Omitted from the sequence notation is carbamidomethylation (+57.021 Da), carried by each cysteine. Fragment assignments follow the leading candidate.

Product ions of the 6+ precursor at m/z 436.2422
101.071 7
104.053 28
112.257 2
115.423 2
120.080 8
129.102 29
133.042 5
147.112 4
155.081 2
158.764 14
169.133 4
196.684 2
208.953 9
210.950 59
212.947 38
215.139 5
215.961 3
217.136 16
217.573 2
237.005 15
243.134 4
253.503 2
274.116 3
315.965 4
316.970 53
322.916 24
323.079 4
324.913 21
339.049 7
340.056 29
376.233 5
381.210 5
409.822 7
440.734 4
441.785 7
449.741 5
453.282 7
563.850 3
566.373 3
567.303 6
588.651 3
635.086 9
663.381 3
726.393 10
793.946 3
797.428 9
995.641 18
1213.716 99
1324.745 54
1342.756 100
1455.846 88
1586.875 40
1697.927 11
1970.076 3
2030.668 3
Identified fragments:
441.785,y7++
995.641,y8
563.850,y9++
376.233,y9+++
1213.716,y10
1342.756,y11
1455.846,y12
1586.875,y13
793.946,y13++
453.282,b5
566.373,b6
726.393,b7
797.428,b8
449.741,b9++
1324.745,y11-H2O
663.381,y11-NH3++
1697.927,y14-NH3
120.080,b3-H2O++
440.734,b9-H2O++
101.071,a2
215.139,internal-LE-CO
243.134,internal-LE
104.053,imm. M
133.042,imm. C(cam)
Top hit: AGKPVICATQMLESMIKKPRPTR, 99%
Molecular formula: C112H198N34O31S3; Precursor mass error: -1.1 ppm; Explained intensity: 58%; Bonds covered: 12 of 22

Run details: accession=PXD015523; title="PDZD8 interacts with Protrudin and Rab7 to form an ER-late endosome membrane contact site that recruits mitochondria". Species of origin: Homo sapiens. Sample details: strain: HCT116; material: cells; treatment: DSP crosslinking; extract: immunoprecipitation, on-bead tryptic digest. The proteins underwent trypsin digestion. The instrument used was Q Exactive Plus. Fragment m/z values are singly charged equivalents where a charge could be assigned, and as recorded otherwise.